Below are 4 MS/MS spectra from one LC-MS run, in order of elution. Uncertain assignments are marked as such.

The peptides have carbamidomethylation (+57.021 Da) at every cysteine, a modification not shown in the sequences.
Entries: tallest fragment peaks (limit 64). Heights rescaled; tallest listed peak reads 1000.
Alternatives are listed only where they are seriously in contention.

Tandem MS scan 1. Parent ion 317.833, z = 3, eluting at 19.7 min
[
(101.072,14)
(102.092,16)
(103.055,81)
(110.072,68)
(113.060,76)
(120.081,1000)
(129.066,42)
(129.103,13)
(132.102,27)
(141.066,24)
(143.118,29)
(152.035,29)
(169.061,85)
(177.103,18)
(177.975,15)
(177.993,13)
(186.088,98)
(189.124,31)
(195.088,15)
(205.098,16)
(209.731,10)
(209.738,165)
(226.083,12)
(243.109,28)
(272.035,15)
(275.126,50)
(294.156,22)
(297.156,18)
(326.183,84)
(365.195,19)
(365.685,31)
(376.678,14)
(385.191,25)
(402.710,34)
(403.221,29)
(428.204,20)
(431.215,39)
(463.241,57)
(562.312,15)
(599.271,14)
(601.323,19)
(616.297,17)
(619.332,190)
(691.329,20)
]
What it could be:
  FGQGVHHGL (0.99)
Theoretical neutral mass: 950.4722 Da; Share of listed intensity explained: 69%; Order taken from the database: none
What each peak is: 101.072: imm(Q), 110.072: imm(H), 120.081: imm(F), 132.102: y1, 177.103: a2, 186.088: internal GQ, 189.124: y2, 195.088: internal HG, 205.098: b2, 243.109: internal GQG, 275.126: internal HH, 294.156: internal GVH, 326.183: y3, 365.685: y7-NH3++, 402.710: y8++, 431.215: internal GVHH, 463.241: y4, 562.312: y5, 619.332: y6

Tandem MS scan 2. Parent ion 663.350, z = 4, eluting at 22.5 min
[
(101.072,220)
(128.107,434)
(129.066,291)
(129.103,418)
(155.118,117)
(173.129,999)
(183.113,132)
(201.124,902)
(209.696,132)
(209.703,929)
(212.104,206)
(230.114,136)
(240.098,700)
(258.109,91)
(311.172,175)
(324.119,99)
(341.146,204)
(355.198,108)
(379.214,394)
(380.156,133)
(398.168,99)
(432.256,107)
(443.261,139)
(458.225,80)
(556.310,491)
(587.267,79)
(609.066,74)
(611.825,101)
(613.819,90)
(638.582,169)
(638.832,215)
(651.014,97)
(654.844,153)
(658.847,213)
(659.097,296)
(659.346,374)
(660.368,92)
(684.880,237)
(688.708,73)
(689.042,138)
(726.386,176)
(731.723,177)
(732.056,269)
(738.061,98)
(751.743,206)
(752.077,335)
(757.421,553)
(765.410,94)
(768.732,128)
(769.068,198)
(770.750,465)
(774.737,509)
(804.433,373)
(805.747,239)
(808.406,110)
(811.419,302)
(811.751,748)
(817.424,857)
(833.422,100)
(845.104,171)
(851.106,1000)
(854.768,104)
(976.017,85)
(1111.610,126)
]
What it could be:
  EAQEEIGDLKRRLHEAQEKNEK (0.60)
  none of these (0.40)
What each peak is: 129.103: y1-H2O, 651.014: y16+++, 688.708: y17+++, 689.042: y17+++ M+1, 731.723: y18+++, 732.056: y18+++ M+1, 774.737: y19+++, 817.424: y20+++, 976.017: y16++

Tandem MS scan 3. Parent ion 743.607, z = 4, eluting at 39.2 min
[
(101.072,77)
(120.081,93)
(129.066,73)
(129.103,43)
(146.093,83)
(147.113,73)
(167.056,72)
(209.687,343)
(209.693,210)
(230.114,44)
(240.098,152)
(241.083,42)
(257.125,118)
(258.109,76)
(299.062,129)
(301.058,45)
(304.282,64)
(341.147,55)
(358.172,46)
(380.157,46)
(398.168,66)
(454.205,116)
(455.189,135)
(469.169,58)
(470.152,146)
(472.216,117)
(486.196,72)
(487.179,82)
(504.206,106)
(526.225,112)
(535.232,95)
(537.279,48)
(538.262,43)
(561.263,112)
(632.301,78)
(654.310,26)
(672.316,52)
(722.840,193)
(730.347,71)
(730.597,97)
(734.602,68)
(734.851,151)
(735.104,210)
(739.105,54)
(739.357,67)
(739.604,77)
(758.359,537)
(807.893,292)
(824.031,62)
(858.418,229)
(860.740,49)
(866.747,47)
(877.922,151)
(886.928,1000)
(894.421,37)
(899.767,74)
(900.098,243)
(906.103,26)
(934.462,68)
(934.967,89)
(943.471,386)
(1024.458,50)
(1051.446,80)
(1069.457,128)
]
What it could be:
  WQRQEN(deam)DKLGTVATYRGPSEGFTSDK (0.30)
  WQRQ(deam)ENDKLGTVATYRGPSEGFTSDK (0.20)
  WQ(deam)RQENDKLGTVATYRGPSEGFTSDK (0.20)
  WQRQENDKLGTVATYRGPSEGFTSDK picked at isotope +1 (0.15)
What each peak is (first sequence): 101.072: imm(Q), 120.081: imm(F), 129.103: y1-H2O, 147.113: y1, 230.114: internal QE-CO, 240.098: internal QE-H2O, 258.109: internal QE, 654.310: y6, 672.316: y12++, 722.840: y13++, 739.105: precursor-H2O++++, 739.357: precursor-NH3++++, 739.604: precursor-NH3++++ M+1, 758.359: y14++, 807.893: y15++, 858.418: y16++, 877.922: y17-H2O++, 886.928: y17++, 934.462: y18-H2O++, 934.967: y18-H2O++ M+1, 943.471: y18++, 1024.458: y10

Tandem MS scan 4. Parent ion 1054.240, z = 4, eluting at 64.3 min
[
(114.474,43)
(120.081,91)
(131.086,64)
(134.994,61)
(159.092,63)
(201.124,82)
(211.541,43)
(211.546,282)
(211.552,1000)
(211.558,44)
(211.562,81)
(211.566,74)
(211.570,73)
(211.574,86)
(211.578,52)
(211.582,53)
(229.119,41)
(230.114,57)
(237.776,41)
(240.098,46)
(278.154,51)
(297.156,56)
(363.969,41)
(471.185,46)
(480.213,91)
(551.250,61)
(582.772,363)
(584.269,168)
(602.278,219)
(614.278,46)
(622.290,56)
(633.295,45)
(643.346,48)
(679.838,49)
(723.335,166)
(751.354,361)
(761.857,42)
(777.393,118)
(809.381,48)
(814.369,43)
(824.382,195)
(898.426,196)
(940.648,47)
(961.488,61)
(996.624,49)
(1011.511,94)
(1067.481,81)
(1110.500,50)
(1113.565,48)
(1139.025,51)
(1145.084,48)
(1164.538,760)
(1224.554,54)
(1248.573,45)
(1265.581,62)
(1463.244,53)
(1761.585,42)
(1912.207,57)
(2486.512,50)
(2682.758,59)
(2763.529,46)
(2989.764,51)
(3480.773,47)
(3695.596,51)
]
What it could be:
  PESKDLGSQTPQALTFNDGM(ox)SEVKDEQTPGWTTAASDMK (0.90)
Theoretical neutral mass: 4212.9103 Da; Share of listed intensity explained: 34%; Order taken from the database: P1-T15, F16-Q27, G30-W31, S36-D37, M38-K39
What each peak is: 120.081: imm(F), 159.092: imm(W), 230.114: internal AAS, 278.154: y2, 297.156: internal PQA, 480.213: y4, 551.250: y5, 582.772: y11++, 622.290: y6, 633.295: y12++, 723.335: y7, 777.393: b15++, 824.382: y8, 1067.481: y10, 1164.538: y11, 1265.581: y12

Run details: This one is from Homo sapiens. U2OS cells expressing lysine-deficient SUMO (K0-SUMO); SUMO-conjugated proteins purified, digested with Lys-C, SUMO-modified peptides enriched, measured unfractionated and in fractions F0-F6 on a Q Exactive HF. Sample conditions: strain: U2OS; material: cells; extract: SUMO-modified peptides enriched; method: Q Exactive HF, fractionated; fraction: fraction 3. Dissociation method: HCD.